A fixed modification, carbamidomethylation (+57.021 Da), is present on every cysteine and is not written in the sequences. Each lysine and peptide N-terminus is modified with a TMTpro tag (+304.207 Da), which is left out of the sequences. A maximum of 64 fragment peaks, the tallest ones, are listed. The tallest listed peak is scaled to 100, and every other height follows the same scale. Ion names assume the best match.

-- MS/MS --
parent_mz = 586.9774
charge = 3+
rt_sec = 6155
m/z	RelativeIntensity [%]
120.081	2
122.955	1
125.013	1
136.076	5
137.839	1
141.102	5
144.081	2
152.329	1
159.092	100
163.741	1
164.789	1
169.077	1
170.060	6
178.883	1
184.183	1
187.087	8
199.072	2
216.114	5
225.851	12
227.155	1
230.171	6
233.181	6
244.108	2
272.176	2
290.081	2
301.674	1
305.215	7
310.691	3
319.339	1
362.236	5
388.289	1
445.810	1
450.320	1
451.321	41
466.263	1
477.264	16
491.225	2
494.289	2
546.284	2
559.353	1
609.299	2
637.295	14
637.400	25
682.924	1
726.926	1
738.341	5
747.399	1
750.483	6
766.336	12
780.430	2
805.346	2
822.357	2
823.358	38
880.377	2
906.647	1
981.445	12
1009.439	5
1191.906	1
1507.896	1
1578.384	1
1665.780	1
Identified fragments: 159.092 [W immonium] | 216.114 [int. GW-28] | 244.108 [int. GW] | 290.081 [int. CE] | 305.215 [intact tag] | 310.691 [y2-17^2+] | 362.236 [b1] | 451.321 [y1] | 477.264 [b2] | 609.299 [a3] | 637.295 [b3] | 637.400 [y2] | 738.341 [a4] | 750.483 [y3] | 766.336 [b4] | 805.346 [b5-18] | 823.358 [b5] | 981.445 [a6] | 1009.439 [b6]
Ranked matches:
1. GDCEGWLWK [very high, 99%]
Modifications: only the fixed ones
Precursor mass error: +2.7 ppm
Intensity explained: 75%
Taxon: Rattus norvegicus

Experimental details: Taxonomy: Rattus norvegicus. Recorded for this sample: material: whole brain. Enzyme used for proteolysis: trypsin. The measurements used Orbitrap Fusion as the mass spectrometer and HCD for fragmentation.